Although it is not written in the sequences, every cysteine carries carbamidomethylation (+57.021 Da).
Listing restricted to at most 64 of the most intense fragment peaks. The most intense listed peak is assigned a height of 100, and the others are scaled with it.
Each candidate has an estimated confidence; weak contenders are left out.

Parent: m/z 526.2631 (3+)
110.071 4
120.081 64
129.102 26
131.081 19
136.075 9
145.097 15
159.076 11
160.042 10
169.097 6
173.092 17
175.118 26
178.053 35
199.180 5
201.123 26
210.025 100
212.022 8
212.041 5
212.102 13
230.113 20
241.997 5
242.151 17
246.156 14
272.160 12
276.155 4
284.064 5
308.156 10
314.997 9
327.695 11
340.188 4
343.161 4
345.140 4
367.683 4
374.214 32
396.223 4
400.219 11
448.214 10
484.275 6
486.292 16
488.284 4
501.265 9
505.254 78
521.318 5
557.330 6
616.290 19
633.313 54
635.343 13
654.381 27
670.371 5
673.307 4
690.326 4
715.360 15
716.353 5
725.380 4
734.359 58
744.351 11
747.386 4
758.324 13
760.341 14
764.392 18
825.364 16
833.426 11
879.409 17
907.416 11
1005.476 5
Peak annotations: {"a2+": 131.081, "b2+": 159.076, "y1+": 175.118, "TAG-H2O internal": 212.102, "TAG internal": 230.113, "y2+": 246.156, "b3+": 272.160, "AGDV internal": 343.161, "TAGD internal": 345.140, "y6++": 367.683, "y3+": 374.214, "b4+": 400.219, "b5+": 501.265, "y4+": 505.254, "y5-NH3+": 616.290, "y5+": 633.313, "y6-H2O+": 716.353, "y6+": 734.359, "b8+": 744.351, "y7+": 833.426, "y9+": 1005.476}
Likeliest peptide: SAIQTAGDVTQMQAR (prob. 0.99)
Monoisotopic mass: 1575.7675 Da | Error: -0.0 ppm | Bonds covered: 12 of 14 | Observed mass: 1575.767 Da

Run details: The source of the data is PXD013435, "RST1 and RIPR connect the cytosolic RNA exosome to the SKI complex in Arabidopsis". Organism: Arabidopsis thaliana. The sample: strain: Col-0; material: flower buds. enzyme=trypsin. The spectra were recorded on Q Exactive.